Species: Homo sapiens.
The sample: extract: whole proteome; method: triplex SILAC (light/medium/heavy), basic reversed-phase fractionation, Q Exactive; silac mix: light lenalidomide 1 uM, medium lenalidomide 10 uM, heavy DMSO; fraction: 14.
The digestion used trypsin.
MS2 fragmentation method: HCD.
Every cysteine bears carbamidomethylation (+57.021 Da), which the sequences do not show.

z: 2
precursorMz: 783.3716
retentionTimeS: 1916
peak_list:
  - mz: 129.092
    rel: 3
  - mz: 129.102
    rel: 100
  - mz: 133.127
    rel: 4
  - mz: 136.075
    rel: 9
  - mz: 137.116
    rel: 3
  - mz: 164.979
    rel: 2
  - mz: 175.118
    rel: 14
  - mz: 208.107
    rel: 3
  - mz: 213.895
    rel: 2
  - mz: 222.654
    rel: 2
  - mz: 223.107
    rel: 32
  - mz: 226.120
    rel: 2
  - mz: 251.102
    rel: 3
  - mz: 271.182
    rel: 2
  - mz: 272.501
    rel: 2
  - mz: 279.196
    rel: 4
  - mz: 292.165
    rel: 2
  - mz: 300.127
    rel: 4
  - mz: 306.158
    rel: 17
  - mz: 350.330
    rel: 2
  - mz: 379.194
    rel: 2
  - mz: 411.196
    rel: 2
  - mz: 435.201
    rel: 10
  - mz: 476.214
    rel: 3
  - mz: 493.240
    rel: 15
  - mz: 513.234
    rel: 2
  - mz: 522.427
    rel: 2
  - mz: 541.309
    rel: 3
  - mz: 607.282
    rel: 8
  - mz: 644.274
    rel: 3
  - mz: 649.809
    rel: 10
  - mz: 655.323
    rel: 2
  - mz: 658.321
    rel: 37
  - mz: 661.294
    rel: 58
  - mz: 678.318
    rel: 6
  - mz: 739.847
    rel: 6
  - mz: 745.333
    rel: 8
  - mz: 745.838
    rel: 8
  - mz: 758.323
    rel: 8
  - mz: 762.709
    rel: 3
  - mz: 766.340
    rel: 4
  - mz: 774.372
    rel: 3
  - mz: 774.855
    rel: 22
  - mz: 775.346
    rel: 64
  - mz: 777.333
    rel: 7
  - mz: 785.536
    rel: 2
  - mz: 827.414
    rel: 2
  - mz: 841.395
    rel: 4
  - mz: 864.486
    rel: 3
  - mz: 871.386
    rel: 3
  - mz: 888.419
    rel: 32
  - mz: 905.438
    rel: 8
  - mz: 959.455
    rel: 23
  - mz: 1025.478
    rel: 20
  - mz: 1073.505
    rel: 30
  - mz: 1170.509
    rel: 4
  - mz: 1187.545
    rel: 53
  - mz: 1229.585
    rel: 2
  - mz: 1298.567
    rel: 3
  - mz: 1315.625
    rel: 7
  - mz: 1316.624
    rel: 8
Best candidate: SYKNNALNPEEMR
ID confidence: 99%
PTMs: none; Matched intensity: 69%; From protein: Importin subunit alpha-7 (KPNA6, O60684); Position in protein: 16-28; Protein's organism: Homo sapiens; Stretches of unproven order: P9-E10
What each peak is: [(136.075, "imm. Y"), (175.118, "y1+"), (223.107, "a2+"), (251.102, "b2+"), (292.165, "internal-YK"), (300.127, "internal-NNA"), (306.158, "y2+"), (379.194, "b3+"), (435.201, "y3+"), (476.214, "b4-NH3+"), (493.240, "b4+"), (607.282, "b5+"), (644.274, "y5-NH3+"), (649.809, "y11-NH3++"), (658.321, "y11++"), (661.294, "y5+"), (678.318, "b6+"), (739.847, "y12++"), (774.372, "p-H2O++"), (774.855, "p-NH3++"), (775.346, "y6+"), (871.386, "y7-NH3+"), (888.419, "y7+"), (905.438, "b8+"), (959.455, "y8+"), (1073.505, "y9+"), (1170.509, "y10-NH3+"), (1187.545, "y10+"), (1315.625, "y11+"), (1316.624, "y11+ iso1")]